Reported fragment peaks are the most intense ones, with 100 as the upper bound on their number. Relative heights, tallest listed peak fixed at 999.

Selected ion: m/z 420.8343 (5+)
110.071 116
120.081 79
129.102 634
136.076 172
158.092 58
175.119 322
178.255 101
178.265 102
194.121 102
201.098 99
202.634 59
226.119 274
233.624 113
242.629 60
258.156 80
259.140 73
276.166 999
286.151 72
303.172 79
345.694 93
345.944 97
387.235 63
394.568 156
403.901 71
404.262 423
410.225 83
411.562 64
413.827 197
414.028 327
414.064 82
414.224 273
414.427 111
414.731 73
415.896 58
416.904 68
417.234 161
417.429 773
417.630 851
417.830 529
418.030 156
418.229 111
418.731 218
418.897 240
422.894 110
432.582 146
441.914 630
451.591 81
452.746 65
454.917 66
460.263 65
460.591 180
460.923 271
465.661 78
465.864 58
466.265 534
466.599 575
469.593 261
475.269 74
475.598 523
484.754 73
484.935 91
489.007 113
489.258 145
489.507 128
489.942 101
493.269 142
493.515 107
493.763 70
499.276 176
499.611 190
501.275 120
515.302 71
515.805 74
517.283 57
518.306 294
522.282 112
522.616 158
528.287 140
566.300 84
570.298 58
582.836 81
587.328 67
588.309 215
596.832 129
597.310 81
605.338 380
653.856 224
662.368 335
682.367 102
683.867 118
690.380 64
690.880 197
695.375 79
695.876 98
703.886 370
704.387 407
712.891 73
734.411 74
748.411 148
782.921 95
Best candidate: LTYRRRLSYNTASNKTR
Probability correct: 0.99
Mods: none; Theoretical neutral mass: 2099.1348 Da; Precursor error: +0.1 ppm; Intensity explained: 53%; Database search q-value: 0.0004; Taxon: Homo sapiens; Measured neutral mass: 2099.135 Da
Fragment matches:
  136.076 immonium Y
  158.092 y1-NH3
  175.119 y1
  194.121 y3-NH3++
  202.634 y3++
  258.156 y2-H2O
  259.140 y2-NH3
  276.166 y2
  303.172 y5++
  387.235 y3-NH3
  403.901 b9+++
  404.262 y3
  417.234 precursor-H2O^5
  417.429 precursor-NH3^5
  417.630 precursor-NH3^5 M+1
  417.830 precursor-NH3^5 M+2
  418.030 precursor-NH3^5 M+3
  441.914 b10+++
  475.598 b11+++
  499.276 b12+++
  499.611 b12+++ M+1
  501.275 y4-NH3
  515.302 b8-NH3++
  515.805 b8-NH3++ M+1
  517.283 b4-NH3
  518.306 y4
  528.287 b13+++
  566.300 b14+++
  587.328 y5-H2O
  588.309 y5-NH3
  596.832 b9-NH3++
  605.338 y5
  653.856 b10-NH3++
  662.368 b10++
  703.886 b11-H2O++
  704.387 b11-H2O++ M+1
  712.891 b11++
  748.411 b12++
  782.921 b13-H2O++

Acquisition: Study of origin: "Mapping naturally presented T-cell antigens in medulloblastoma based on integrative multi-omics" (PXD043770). Sample origin: Homo sapiens. Conditions of this sample: material: brain tumor tissue; clinical group: medulloblastoma; extract: HLA class II immunoprecipitation (Tü39 and L243). Protease digestion: not performed. Mass spectrometer Orbitrap Fusion Lumos, fragmentation HCD.